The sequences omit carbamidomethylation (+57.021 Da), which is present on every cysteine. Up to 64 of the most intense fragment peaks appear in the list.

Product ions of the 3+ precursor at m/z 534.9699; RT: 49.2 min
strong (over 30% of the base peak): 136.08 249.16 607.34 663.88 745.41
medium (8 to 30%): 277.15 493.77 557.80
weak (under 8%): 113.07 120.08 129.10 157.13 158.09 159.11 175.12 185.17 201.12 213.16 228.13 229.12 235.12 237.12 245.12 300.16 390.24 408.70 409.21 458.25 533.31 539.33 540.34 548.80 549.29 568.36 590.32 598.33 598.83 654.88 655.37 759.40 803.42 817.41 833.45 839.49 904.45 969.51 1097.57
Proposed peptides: {"LYIVQARPETVASR": "very high"}
PTMs: none
Precursor error: -0.7 ppm
Backbone bonds with an ion: 9 of 13
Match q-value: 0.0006
Measured neutral mass: 1601.888 Da
Stretches of unproven order: P8-E9, T10-S13
Fragment annotation: y1 175.12; y5 533.31; y7 759.40; y8++ 458.25; y9++ 493.77; y10++ 557.80; y11++ 607.34; y12++ 663.88; y13++ 745.41; b2 277.15; b3 390.24; y1-NH3 158.09; y2-NH3 245.12; y9-NH3 969.51; y10-NH3 1097.57; y10-H2O++ 548.80; y10-NH3++ 549.29; y11-H2O++ 598.33; y12-H2O++ 654.88; y12-NH3++ 655.37; a2 249.16; IV-CO internal 185.17; TV internal 201.12; IV internal 213.16; VQ internal 228.13; Y immonium 136.08

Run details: The sample derives from Methylocystis hydrogenophila. Sample details: strain: SC2; material: cells. Digestion was done with trypsin. Spectra from Q Exactive.